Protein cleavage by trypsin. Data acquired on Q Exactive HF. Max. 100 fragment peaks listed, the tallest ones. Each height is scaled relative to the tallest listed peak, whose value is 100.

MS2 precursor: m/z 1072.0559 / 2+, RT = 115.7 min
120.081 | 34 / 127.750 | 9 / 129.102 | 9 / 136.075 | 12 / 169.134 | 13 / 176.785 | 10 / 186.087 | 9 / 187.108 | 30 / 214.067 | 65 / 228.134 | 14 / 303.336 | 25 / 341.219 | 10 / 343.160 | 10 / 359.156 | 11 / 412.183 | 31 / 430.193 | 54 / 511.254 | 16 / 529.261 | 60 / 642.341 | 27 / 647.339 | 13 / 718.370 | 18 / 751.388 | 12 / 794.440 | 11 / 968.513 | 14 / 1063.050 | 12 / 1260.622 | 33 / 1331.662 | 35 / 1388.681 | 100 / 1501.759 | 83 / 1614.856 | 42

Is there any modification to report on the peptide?
Modifications to report: none.

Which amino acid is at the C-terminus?
The residue is lysine (K).

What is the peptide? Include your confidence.
DSVGAVILGAYEHIAEGNTVK (confident)

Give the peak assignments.
1388.681	y13
1501.759	y14
529.261	b6
430.193	b5
1614.856	y15
1331.662	y12
1260.622	y11
412.183	b5-H2O
187.108	internal SV
642.341	b7
718.370	y7
511.254	b6-H2O
968.513	y9
228.134	internal VGA
647.339	y6
136.075	Y immonium
751.388	y14++
1063.050	precursor-H2O++
359.156	b4
794.440	b9-H2O
341.219	internal GAVI
129.102	y1-H2O

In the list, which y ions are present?
y6, y7, y9, y11, y12, y13, y14 and y15.

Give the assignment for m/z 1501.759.
The identity of the m/z 1501.759 peak is y14: the last 14 residues (LGAYEHIAEGNTVK), charge 1+.

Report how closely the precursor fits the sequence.
Error in ppm: +0.7 (calculated m/z 1072.0551).